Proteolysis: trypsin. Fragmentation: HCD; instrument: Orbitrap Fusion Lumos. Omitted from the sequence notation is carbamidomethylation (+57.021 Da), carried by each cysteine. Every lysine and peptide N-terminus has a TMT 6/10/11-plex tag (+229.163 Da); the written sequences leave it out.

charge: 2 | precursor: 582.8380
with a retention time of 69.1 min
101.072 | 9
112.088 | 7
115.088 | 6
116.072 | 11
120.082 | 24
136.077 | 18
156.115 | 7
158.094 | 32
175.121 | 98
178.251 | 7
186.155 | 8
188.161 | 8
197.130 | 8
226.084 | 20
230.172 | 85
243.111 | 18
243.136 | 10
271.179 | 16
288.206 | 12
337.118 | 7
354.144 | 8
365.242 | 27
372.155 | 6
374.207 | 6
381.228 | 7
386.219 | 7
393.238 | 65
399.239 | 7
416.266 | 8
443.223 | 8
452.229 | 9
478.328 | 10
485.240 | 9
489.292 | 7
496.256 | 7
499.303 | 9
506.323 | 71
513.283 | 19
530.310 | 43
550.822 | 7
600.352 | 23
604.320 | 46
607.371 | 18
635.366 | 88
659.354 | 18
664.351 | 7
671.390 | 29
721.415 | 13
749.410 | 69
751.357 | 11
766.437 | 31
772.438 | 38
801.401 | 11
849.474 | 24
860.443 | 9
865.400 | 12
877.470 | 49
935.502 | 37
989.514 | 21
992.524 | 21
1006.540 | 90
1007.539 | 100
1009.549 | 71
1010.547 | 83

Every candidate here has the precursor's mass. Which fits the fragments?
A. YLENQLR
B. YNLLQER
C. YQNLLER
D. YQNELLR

It is A, YLENQLR.

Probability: 0.99
Assigned peaks:
ion	m/z
imm. Q	101.072
imm. R-NH3	112.088
imm. Y	136.077
y1-NH3+	158.094
y1+	175.121
cleaved tag	230.172
internal NQ	243.111
internal LE	243.136
y2-NH3+	271.179
y2+	288.206
internal ENQ-H2O	354.144
a1+	365.242
internal ENQ	372.155
b1+	393.238
y3-NH3+	399.239
y3+	416.266
a2+	478.328
internal LENQ	485.240
b2+	506.323
y4-NH3+	513.283
y4+	530.310
a3+	607.371
b3+	635.366
y5+	659.354
a4+	721.415
b4+	749.410
y6+	772.438
a5+	849.474
b5-NH3+	860.443
b5+	877.470
Another precursor seems to contribute: TGTDM(+15.99)NFATLQM(+15.99)R [z=3] - b3+ 489.292, b4+ 604.320, y5+ 664.351, b5+ 751.357, b6+ 865.400